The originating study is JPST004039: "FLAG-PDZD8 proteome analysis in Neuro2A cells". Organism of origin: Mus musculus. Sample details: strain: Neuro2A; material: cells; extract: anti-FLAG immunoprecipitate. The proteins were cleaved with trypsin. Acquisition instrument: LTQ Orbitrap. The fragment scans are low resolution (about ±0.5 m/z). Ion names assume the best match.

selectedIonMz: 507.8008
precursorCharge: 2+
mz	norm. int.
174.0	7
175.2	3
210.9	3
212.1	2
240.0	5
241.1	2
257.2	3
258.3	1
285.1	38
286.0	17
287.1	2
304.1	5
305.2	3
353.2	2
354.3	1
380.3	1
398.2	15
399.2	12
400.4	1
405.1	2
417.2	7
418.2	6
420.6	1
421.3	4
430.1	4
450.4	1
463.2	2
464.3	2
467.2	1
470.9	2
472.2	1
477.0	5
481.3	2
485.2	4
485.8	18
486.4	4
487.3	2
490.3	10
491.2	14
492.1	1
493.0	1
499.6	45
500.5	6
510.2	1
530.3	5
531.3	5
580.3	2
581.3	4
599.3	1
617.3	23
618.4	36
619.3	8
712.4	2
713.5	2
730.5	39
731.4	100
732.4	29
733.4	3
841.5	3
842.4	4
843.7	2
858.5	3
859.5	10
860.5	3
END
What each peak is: 257.2 is a2 | 285.1 is b2 | 304.1 is y2 | 398.2 is b3 | 417.2 is y3 | 485.2 is b4 | 499.6 is parent-NH3^2+ | 530.3 is y4 | 580.3 is b5-H2O | 581.3 is b5-NH3 | 617.3 is y5 | 712.4 is y6-H2O | 730.5 is y6 | 841.5 is y7-NH3 | 858.5 is y7
Candidate peptides:
* [Carbamidomethyl]-VQLSLLER 85%
* other 15%
Modifications: carbamidomethylation on the N-terminus
Bonds covered: 6 of 7
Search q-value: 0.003
From protein: Monofunctional C1-tetrahydrofolate synthase, mitochondrial (Mthfd1l, Q3V3R1)
Protein's organism: Mus musculus